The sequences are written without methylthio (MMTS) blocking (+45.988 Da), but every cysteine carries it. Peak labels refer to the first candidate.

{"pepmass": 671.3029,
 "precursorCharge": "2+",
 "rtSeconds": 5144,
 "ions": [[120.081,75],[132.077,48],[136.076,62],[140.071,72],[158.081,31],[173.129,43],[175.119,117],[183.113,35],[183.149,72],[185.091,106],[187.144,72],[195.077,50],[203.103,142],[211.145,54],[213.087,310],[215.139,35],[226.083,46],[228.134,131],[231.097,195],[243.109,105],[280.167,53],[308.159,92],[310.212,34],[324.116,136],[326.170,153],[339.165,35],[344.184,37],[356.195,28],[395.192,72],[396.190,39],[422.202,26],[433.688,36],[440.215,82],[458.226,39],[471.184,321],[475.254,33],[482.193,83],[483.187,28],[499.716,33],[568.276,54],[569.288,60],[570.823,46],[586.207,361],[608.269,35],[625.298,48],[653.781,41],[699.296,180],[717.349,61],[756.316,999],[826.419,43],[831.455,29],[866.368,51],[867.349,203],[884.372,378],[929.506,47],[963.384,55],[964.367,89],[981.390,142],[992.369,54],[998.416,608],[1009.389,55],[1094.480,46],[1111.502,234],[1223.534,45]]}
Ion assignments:
y1 175.119
y2 324.116
y3 471.184
y4 586.207
y5 699.296
y6 756.316
y7 884.372
y8 998.416
y8(2+) 499.716
y9 1111.502
b2 231.097
b3 344.184
b4 458.226
y7-18 866.368
y7-17 867.349
y7-18(2+) 433.688
y8-17 981.390
y9-17 1094.480
b2-18 213.087
b3-18 326.170
b4-18 440.215
b5-18 568.276
b6-18 625.298
a2 203.103
internal TL-28 187.144
internal TL 215.139
internal LN 228.134
internal NQ 243.109
internal LNQ 356.195
imm. F 120.081
Rank 1: ETLNQGLDFCR
ID confidence: very high
Modifications: only the fixed ones
Theoretical neutral mass: 1340.5853 Da
Precursor error: +4.4 ppm
Explained intensity: 75%
Bond coverage: 9 of 10
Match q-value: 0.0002
Precursor neutral mass: 1340.591 Da
Stretches of unproven order: E1-T2

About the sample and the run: Origin (species): Rattus norvegicus. The peptides come from proteins digested with trypsin. The measurements used Orbitrap Exploris 480 as the mass spectrometer and HCD for fragmentation.